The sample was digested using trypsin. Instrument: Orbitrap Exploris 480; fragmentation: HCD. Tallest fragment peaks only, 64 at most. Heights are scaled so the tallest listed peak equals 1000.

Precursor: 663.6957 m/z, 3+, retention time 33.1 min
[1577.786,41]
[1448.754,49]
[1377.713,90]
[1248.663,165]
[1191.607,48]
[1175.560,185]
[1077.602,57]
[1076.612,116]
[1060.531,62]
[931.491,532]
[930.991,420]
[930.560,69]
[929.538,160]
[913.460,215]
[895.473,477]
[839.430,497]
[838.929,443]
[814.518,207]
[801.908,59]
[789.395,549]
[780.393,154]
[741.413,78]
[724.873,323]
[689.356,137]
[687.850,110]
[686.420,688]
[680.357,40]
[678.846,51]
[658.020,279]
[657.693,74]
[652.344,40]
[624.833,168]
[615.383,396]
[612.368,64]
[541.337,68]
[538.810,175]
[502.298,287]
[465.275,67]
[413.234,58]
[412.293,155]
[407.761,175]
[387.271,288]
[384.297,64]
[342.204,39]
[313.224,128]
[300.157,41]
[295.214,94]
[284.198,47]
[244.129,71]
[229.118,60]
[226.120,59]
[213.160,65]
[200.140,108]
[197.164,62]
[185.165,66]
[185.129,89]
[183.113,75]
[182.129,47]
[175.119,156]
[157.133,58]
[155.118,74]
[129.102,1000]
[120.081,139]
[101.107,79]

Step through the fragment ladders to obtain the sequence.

Taking the precursor at m/z 663.6957 with its charge of 3+, we get a neutral mass of 1988.065 Da.

Beginning at water plus a proton (19.018), read the y ions from the C-terminus:
y1 175.119: +156.101 = R
y3 387.271: +212.152 = a gap, perhaps L/I + V
y4 502.298: +115.027 = D
y5 615.383: +113.085 = L/I
y6 686.420: +71.037 = A
y7 814.518: +128.098 = K
y8 929.538: +115.020 = D
y9 1076.612: +147.074 = F
y11 1248.663: +172.051 = a gap, perhaps D + G
y12 1377.713: +129.050 = E
y13 1448.754: +71.041 = A
y14 1577.786: +129.032 = E
From the last y ion up to MH+: 411.29 = an unassigned stretch

b series, N-terminal end first, starting from the mass of a proton (1.007):
b2 200.140: +199.133 = a gap, perhaps A + K
b3 313.224: +113.084 = L/I
b4 412.293: +99.069 = V
b5 541.337: +129.044 = E
b6 612.368: +71.031 = A
b7 741.413: +129.045 = E
b9 913.460: +172.047 = a gap, perhaps D + G
b10 1060.531: +147.071 = F
b11 1175.560: +115.029 = D

Putting the steps together: {199.133}LVEAE{172.047}FDKALD{212.152}R. This is not a full sequence. L is written for L/I.

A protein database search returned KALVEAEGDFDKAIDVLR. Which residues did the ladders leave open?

- KA: calculated 199.132, observed 199.133
- GD: calculated 172.048, observed 172.047
- VL: calculated 212.152, observed 212.152
Peptide mass: 1988.058 Da (calculated).

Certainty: high
Fragment annotation: {"175.119": "y1", "387.271": "y3", "502.298": "y4", "615.383": "y5", "686.420": "y6", "814.518": "y7", "407.761": "y7^2+", "929.538": "y8", "465.275": "y8^2+", "1076.612": "y9", "538.810": "y9^2+", "1248.663": "y11", "624.833": "y11^2+", "1377.713": "y12", "689.356": "y12^2+", "1448.754": "y13", "724.873": "y13^2+", "1577.786": "y14", "789.395": "y14^2+", "838.929": "y15^2+", "895.473": "y16^2+", "930.991": "y17^2+", "200.140": "b2", "313.224": "b3", "412.293": "b4", "541.337": "b5", "612.368": "b6", "741.413": "b7", "913.460": "b9", "1060.531": "b10", "1175.560": "b11", "687.850": "b13^2+", "801.908": "b15^2+", "680.357": "y12-H2O^2+", "780.393": "y14-H2O^2+", "182.129": "b2-H2O", "183.113": "b2-NH3", "295.214": "b3-H2O", "678.846": "b13-H2O^2+", "101.107": "a1", "384.297": "a4", "657.693": "parent-H2O^3+", "658.020": "parent-NH3^3+", "157.133": "internal-AL-CO", "185.129": "internal-AL", "185.165": "internal-LV-CO", "213.160": "internal-LV", "229.118": "internal-VE", "244.129": "internal-DK", "284.198": "internal-ALV", "300.157": "internal-VEA", "342.204": "internal-LVE", "120.081": "immonium F", "839.430": "y15^2+ isotope", "931.491": "y17^2+ isotope"}